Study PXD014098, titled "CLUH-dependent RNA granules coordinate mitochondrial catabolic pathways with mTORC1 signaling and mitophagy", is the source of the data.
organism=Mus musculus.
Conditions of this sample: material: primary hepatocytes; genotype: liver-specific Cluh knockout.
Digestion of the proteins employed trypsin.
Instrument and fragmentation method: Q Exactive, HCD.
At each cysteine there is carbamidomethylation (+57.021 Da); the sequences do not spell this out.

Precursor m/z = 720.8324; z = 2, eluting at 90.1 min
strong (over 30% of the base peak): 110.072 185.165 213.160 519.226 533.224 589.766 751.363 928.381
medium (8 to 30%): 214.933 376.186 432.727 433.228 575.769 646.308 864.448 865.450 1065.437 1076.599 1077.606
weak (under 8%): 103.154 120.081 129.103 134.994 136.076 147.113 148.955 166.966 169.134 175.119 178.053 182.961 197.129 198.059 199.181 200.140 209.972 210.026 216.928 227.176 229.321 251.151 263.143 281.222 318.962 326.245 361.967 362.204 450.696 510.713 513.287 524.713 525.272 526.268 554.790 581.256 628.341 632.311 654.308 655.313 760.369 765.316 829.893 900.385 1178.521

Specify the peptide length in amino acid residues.
The peptide has 11 residues.

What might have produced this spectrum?
YERDSNYHLLM (fairly high)

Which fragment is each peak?
y2	263.14
y4	513.29
b6	765.32
b7	928.38
b8	1065.44
b8^2+	533.22
b9	1178.52
b9^2+	589.77
b10^2+	646.31
b8-NH3^2+	524.71
b9-NH3^2+	581.26
a7	900.39
immonium H	110.07
immonium Y	136.08

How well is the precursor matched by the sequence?
By calculation the m/z is 720.8325, which means an error of -0.1 ppm.

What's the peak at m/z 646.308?
The peak at m/z 646.308 comes from b10^2+, that is, the first 10 residues (YERDSNYHLL), charge 2+.

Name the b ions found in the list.
b6, b7, b8, b9 and b10.